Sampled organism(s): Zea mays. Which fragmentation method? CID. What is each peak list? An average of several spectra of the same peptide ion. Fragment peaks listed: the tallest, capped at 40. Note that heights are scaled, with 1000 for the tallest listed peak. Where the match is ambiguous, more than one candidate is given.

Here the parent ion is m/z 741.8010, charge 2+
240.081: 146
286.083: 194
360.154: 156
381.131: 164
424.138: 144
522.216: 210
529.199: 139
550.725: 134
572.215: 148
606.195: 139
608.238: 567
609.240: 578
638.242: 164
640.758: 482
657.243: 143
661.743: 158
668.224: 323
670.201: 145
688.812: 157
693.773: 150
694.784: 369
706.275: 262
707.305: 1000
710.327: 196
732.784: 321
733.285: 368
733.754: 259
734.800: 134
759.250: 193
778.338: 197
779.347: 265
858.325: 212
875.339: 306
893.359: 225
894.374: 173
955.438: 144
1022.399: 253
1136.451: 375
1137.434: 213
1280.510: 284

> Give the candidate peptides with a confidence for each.
AMGSNEDAVSEC(+57.02)GR
Confidence: 99%

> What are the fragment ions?
608.238: y5, 707.305: y6, 778.338: y7, 893.359: y8, 1022.399: y9, 1136.451: y10, 1280.510: y12, 640.758: y12²⁺, 706.275: y13²⁺, 875.339: b9, 572.215: b6-H2O, 759.250: b8-NH3, 858.325: b9-NH3, 732.784: p-H2O²⁺, 733.285: p-NH3²⁺, 894.374: y8 13C

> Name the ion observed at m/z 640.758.
The ion at m/z 640.758 is y12²⁺, corresponding to the last 12 residues (GSNEDAVSECGR), charge 2+.